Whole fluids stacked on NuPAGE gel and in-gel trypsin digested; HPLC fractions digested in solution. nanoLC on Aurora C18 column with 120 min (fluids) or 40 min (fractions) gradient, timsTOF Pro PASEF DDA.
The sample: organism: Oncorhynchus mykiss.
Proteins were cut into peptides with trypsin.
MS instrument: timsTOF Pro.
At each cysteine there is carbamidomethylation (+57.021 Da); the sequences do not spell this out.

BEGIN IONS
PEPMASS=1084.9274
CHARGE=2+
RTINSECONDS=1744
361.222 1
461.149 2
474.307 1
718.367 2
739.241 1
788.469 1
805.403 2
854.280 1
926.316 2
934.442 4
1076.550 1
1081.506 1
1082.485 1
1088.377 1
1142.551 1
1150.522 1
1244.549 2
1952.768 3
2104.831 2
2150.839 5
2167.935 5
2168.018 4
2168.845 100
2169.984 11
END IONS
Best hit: SEEDYDDAYM[+15.9949]ESEDIVSR
Confidence: probable
Close rivals: none
Modifications: oxidation on M10
Chemical formula: C88H129N21O41S
Monoisotopic mass: 2167.8376 Da
Error: +1.2 ppm
Share of listed intensity explained: 77%
Bond coverage: 11 of 17
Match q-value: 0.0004
Measured neutral mass: 2167.840 Da
Residues whose order the peaks leave open: S1-E2, E3-D4, Y5-D6, E13-D14, V16-R18
Peak assignments: 361.222 (y3); 461.149 (b4); 474.307 (y4); 718.367 (y6); 739.241 (b6); 805.403 (y7); 854.280 (b7); 934.442 (y8); 1088.377 (b9); 1244.549 (y10); 1952.768 (y16); 2168.845 (parent)